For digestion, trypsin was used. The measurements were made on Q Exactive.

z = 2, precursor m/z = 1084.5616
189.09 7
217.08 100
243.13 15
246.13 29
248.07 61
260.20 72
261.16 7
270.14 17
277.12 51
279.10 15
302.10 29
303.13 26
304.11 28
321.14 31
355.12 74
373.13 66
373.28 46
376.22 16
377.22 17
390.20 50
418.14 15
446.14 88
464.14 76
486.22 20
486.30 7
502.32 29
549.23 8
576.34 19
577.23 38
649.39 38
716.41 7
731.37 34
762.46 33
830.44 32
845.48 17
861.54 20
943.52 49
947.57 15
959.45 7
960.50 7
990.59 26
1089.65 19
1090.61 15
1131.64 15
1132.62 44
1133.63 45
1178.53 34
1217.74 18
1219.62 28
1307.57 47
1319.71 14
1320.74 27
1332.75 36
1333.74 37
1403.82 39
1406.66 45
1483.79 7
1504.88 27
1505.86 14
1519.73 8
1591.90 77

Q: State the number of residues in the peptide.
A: It contains 19 residues.

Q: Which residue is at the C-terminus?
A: K, lysine.

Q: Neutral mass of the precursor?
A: The m/z less the proton mass (1.00728), all multiplied by 2, is 2167.109 Da.

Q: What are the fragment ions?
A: 189.09 a2+ | 217.08 b2+ | 243.13 internal EL | 248.07 internal SC[Carbamidomethyl] | 260.20 y2+ | 261.16 internal LF | 277.12 internal FE | 304.11 b3+ | 373.28 y3+ | 390.20 internal LFE | 446.14 b4-H2O+ | 464.14 b4+ | 502.32 y4+ | 549.23 a5+ | 577.23 b5+ | 649.39 y5+ | 762.46 y6+ | 861.54 y7+ | 990.59 y8+ | 1089.65 y9+ | 1178.53 b11+ | 1217.74 y10+ | 1307.57 b12+ | 1403.82 y12+ | 1406.66 b13+ | 1504.88 y13+ | 1519.73 b14+ | 1591.90 y14+

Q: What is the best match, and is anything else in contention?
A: TDSC[Carbamidomethyl]ISTADKVEVLFELIK, probability 0.99